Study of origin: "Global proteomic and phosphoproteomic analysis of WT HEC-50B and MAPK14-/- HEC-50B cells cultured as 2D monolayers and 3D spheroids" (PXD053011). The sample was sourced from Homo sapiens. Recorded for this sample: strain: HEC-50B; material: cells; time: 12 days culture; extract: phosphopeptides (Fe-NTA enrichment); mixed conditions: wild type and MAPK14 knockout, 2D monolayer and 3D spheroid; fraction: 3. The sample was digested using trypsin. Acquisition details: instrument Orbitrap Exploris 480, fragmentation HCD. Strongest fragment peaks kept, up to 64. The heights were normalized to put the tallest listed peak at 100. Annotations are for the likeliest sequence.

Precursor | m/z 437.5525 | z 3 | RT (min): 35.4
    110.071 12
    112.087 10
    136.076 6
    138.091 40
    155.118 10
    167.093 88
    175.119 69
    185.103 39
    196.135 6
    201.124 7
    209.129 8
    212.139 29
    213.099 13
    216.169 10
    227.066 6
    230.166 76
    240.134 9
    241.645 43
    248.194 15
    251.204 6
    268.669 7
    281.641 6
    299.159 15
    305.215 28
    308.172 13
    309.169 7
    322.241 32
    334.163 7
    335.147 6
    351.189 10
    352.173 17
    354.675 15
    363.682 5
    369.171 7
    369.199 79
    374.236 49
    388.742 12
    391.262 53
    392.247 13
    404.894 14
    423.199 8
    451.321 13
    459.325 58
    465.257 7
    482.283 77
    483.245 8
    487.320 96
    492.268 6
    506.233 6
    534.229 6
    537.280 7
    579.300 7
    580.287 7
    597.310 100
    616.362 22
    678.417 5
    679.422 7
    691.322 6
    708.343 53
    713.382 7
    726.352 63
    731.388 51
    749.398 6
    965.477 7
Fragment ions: 175.119 (y(1) +R), 482.283 (y(4) +GLH), 241.645 (y(4)(2+)), 597.310 (y(5) +D), 299.159 (y(5)(2+)), 726.352 (y(6) +E), 363.682 (y(6)(2+)), 465.257 (y(4)-NH3), 579.300 (y(5)-H2O), 580.287 (y(5)-NH3), 708.343 (y(6)-H2O), 354.675 (y(6)-H2O(2+)), 487.320 (b(2)-H3PO4), 616.362 (b(3)-H3PO4), 731.388 (b(4)-H3PO4), 404.894 (precursor-H3PO4(3+)), 308.172 (int. GLH), 423.199 (int. DGLH), 110.071 (immonium H), 112.087 (immonium R-NH3), 305.215 (whole tag)
Proposed sequence: [+304.2071]-LS[+79.9663]EDGLHR
Conf.: 45%
Close rivals: [+304.2071]-LS[+79.9663]EDLGHR, 45%; [+304.2071]-S[+79.9663]LEDGLHR, 5%